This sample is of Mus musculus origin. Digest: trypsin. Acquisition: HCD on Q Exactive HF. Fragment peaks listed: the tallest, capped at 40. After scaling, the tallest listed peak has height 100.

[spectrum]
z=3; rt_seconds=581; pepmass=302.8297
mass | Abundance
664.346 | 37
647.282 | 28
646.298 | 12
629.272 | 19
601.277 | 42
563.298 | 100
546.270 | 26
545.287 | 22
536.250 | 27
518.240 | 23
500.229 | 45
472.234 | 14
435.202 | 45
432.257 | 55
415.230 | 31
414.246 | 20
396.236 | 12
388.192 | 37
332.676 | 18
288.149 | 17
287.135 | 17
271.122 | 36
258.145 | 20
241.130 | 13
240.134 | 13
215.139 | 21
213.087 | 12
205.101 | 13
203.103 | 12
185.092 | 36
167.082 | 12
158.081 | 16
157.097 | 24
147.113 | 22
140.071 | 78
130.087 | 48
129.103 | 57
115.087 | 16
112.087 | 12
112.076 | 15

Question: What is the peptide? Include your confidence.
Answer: IETMREK
Confidence in the match: 99%

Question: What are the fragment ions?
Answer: imm. R-17 (112.087), y1-18 (129.103), y1-17 (130.087), y1 (147.113), a2 (215.139), y2-18 (258.145), internal MR (288.149), y5^2 (332.676), y6-18^2 (388.192), y3-18 (414.246), y3-17 (415.230), y3 (432.257), internal ETMR (518.240), y4-18 (545.287), y4-17 (546.270), y4 (563.298), y5 (664.346)

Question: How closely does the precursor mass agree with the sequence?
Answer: Referenced to the computed m/z of 302.8286, the error is +3.5 ppm.

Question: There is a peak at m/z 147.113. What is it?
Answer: m/z 147.113 is identified as y1, representing the last residue (K), charge 1+.

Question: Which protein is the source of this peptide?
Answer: Albumin (ALB, P02769, Bos taurus), residues 205 to 211.

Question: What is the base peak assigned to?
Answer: The ion at m/z 563.298 is y4, corresponding to the last 4 residues (MREK), charge 1+.